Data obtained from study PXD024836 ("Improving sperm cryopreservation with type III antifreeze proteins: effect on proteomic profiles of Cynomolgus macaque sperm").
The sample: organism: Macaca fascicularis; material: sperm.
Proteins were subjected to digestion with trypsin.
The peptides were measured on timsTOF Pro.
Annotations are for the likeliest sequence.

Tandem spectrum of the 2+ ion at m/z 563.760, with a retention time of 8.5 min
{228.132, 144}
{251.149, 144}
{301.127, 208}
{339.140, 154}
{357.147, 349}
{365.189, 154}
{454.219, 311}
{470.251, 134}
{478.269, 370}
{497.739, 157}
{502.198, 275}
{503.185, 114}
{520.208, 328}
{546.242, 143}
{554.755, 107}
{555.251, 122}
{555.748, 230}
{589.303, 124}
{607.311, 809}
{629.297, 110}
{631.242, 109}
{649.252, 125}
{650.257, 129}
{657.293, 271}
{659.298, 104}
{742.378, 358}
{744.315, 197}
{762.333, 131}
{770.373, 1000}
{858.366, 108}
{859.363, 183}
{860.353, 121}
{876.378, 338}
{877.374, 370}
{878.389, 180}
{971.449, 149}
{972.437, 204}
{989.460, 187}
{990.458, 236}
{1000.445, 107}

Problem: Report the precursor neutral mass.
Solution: M = (m/z − 1.00728) × 2 = 1125.505 Da.

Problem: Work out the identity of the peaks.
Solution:
228.132,internal-LN
251.149,b2
301.127,internal-YH
339.140,y3-18
357.147,y3
365.189,b3
454.219,b7^2
478.269,b4
497.739,b8^2
502.198,y4-18
503.185,y4-17
520.208,y4
554.755,prec-18^2
555.251,prec-17^2
589.303,b5-18
607.311,b5
631.242,y5-18
649.252,y5
742.378,a6
744.315,y6-18
762.333,y6
770.373,b6
858.366,y7-18
859.363,y7-17
876.378,y7
877.374,y7 M+1
971.449,y8-18
972.437,y8-17
989.460,y8

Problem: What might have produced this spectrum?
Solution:
1. HLNLEYHSN | firm

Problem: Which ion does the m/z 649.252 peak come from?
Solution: Identity of m/z 649.252: y5 - the last 5 residues (EYHSN), charge 1+.